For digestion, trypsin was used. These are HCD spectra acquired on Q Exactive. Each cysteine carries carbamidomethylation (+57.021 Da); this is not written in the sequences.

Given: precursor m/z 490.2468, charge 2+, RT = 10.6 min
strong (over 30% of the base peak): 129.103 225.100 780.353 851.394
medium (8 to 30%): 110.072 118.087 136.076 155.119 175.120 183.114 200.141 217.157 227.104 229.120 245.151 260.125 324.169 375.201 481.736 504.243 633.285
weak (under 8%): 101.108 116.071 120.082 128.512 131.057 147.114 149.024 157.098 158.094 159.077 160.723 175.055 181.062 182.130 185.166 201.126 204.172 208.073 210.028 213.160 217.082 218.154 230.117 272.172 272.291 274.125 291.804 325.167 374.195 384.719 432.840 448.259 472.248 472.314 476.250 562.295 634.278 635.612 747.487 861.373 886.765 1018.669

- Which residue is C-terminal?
  It is arginine (R).

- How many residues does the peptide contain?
  8 amino acid residues.

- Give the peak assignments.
  y1 +R (175.120), y3 +AE (375.201), y4 +E (504.243), y5 +E (633.285), y6 +F (780.353), y7 +A (851.394), b2 +KA (200.141), b4 +FE (476.250), y1-NH3 (158.094), b2-H2O (182.130), b2-NH3 (183.114), b4-NH3++ (230.117), a1 (101.108), a4 (448.259), parent-NH3++ (481.736), imm. F (120.082)

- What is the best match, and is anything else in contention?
  KAFEEAER (prob. 0.99)